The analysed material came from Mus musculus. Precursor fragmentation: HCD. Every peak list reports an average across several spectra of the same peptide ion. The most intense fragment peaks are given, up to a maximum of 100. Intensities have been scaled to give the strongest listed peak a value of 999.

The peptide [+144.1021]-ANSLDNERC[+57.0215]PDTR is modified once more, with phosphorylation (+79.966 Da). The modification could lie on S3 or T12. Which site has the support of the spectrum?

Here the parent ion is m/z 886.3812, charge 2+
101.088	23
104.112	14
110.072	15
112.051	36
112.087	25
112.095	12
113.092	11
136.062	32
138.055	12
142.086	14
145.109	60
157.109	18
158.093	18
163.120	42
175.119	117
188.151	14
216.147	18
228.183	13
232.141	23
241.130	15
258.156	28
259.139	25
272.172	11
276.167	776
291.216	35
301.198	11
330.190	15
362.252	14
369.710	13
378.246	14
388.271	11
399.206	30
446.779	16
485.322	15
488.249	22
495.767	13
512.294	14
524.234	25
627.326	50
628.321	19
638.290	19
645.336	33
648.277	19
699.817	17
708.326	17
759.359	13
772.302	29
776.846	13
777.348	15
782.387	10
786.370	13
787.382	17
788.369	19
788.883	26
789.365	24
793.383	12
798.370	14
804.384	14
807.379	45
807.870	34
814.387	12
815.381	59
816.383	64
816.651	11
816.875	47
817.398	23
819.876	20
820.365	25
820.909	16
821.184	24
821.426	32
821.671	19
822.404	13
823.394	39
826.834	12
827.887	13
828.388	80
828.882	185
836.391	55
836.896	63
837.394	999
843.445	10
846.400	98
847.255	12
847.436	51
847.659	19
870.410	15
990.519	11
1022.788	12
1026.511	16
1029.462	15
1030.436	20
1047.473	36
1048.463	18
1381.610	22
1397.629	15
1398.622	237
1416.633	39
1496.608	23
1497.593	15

Judged by y2 at 276.167, y8(2+) at 524.234 and y8 at 1047.473, the fit is to S3 and not to T12. site: S3 | peptide: [+144.1021]-ANS[+79.9663]LDNERC[+57.0215]PDTR.

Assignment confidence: high, 99%
Ion assignments: 175.119 y1 +R, 276.167 y2 +T, 488.249 y4 +PD, 648.277 y5 +C[+57.0215], 804.384 y6 +R, 1047.473 y8 +NE, 524.234 y8(2+), 638.290 y10(2+) +LD, 216.147 b1 +[+144.1021]-A, 330.190 b2 +N, 1496.608 b11, 157.109 y1-18, 158.093 y1-17, 258.156 y2-18, 259.139 y2-17, 786.370 y6-18, 1029.462 y8-18, 1030.436 y8-17, 399.206 b3-98, 512.294 b4-98, 627.326 b5-98, 870.410 b7-98, 1026.511 b8-98, 1398.622 b11-98, 699.817 b11-98(2+), 188.151 a1, 837.394 precursor-98(2+), 112.087 Imm-R-17, 145.109 whole tag, 628.321 b5-98 isotope, 1048.463 y8 isotope, 1497.593 b11 isotope